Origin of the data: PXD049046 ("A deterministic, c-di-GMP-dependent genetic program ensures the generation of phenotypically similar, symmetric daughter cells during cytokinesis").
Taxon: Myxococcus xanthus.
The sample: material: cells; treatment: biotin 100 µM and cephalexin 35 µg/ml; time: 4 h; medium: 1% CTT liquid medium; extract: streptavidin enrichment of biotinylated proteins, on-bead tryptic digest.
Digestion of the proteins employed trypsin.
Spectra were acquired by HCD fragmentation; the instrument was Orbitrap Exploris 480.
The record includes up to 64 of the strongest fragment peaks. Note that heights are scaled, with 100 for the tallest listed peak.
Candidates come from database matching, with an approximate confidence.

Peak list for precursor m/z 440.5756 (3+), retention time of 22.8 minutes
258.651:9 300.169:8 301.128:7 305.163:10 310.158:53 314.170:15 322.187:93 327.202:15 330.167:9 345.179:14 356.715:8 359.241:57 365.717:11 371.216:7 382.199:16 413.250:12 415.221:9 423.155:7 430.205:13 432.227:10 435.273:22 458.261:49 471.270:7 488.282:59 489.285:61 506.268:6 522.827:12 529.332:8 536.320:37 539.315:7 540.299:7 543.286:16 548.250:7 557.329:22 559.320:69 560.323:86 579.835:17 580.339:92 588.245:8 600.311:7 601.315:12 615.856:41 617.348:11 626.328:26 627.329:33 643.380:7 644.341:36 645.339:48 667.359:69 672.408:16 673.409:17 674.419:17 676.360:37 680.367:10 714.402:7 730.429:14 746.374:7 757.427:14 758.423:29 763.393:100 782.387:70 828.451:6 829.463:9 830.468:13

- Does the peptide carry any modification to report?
  Yes. The peptide carries the following: biotinylation on K7.

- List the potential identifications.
  KSELVSK(bio)FR
Posterior probability: 90%

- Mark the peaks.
  763.393,y4
322.187,y2
458.261,b4
676.360,y3
627.329,b6-NH3
557.329,b5
382.199,y4²⁺
314.170,b6-NH3²⁺
345.179,b3
305.163,y2-NH3
330.167,y3-NH3²⁺
529.332,a5
540.299,b5-NH3
539.315,b5-H2O